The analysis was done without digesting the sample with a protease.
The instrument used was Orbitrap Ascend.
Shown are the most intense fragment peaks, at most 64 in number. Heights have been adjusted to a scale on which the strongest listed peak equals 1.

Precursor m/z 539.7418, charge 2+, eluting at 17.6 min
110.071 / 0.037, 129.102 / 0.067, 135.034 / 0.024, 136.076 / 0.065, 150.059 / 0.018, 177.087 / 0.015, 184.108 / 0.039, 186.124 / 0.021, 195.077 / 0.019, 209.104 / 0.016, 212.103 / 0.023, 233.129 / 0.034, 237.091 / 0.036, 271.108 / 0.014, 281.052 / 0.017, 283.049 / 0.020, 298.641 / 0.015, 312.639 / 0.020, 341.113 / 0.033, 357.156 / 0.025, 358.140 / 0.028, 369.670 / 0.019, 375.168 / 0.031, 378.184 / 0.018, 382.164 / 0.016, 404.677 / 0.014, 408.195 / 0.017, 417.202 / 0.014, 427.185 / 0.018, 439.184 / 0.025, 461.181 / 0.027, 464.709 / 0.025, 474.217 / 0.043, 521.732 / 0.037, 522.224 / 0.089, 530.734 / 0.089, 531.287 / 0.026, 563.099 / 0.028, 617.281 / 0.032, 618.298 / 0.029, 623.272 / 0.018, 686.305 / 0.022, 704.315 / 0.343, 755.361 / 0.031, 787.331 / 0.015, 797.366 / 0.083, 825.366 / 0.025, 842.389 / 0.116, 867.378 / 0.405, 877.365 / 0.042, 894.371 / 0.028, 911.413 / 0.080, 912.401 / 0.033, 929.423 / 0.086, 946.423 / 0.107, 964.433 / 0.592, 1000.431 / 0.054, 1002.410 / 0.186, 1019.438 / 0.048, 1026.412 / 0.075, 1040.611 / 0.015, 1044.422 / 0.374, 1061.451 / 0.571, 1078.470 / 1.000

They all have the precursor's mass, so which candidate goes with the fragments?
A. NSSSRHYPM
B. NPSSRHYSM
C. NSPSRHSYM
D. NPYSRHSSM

D
Matched fragment ions of the b and y series: 3 for A, 7 for B, 3 for C and 14 for D.

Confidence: confident
What each peak is:
immonium H	110.071
immonium Y	136.076
y_1	150.059
a_2	184.108
b_2-NH3	195.077
b_2	212.103
y_2	237.091
b_3-H2O	357.156
b_3-NH3	358.140
b_6-NH3++	369.670
b_3	375.168
b_6++	378.184
y_4	461.181
p-H2O++	530.734
y_5	617.281
b_5	618.298
y_6-H2O	686.305
y_6	704.315
b_6	755.361
b_7-NH3	825.366
b_7	842.389
y_7	867.378
b_8-H2O	911.413
b_8-NH3	912.401
b_8	929.423
y_8-H2O	946.423
y_8	964.433
p	1078.470